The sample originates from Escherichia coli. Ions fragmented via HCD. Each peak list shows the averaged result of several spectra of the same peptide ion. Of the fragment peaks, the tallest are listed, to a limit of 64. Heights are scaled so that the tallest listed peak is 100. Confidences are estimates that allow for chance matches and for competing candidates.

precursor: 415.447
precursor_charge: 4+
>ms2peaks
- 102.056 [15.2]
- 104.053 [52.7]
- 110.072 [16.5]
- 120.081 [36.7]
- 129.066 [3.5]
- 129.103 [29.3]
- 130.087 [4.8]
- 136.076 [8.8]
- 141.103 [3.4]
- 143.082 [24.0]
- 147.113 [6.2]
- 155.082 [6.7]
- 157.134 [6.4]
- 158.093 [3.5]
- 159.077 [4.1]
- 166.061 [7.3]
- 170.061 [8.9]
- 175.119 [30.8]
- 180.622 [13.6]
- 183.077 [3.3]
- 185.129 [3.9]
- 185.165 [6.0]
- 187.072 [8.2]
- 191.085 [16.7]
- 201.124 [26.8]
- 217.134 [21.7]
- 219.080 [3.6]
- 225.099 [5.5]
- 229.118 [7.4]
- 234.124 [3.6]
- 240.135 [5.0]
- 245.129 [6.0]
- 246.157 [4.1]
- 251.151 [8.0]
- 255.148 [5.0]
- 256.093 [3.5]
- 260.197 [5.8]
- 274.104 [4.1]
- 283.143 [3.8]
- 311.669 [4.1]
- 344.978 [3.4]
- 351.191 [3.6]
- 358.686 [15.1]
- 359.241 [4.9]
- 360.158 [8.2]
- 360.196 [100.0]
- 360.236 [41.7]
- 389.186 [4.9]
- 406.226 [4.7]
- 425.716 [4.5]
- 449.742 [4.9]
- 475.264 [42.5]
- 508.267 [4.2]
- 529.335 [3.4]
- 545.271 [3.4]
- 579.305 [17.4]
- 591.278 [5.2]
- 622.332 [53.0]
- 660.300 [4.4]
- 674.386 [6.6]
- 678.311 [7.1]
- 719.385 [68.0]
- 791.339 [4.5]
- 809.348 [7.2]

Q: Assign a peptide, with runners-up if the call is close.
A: MKEFGESMPFDGKR - 0.99

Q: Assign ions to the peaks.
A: [(102.056, "immonium E"), (104.053, "immonium M"), (120.081, "immonium F"), (158.093, "y1-NH3+"), (159.077, "int(GE-CO)"), (175.119, "y1+"), (180.622, "y3++"), (187.072, "int(GE)"), (191.085, "int(SM-CO)"), (217.134, "int(PF-CO)"), (219.080, "int(SM)"), (245.129, "int(PF)"), (256.093, "int(GES-H2O)"), (274.104, "int(GES)"), (311.669, "y5++"), (351.191, "y6-H2O++"), (360.158, "int(PFD)"), (360.196, "y6++"), (360.236, "y3+"), (389.186, "b3+"), (425.716, "y7++"), (475.264, "y4+"), (545.271, "int(PFDGK)"), (622.332, "y5+"), (719.385, "y6+"), (791.339, "b7-H2O+"), (809.348, "b7+")]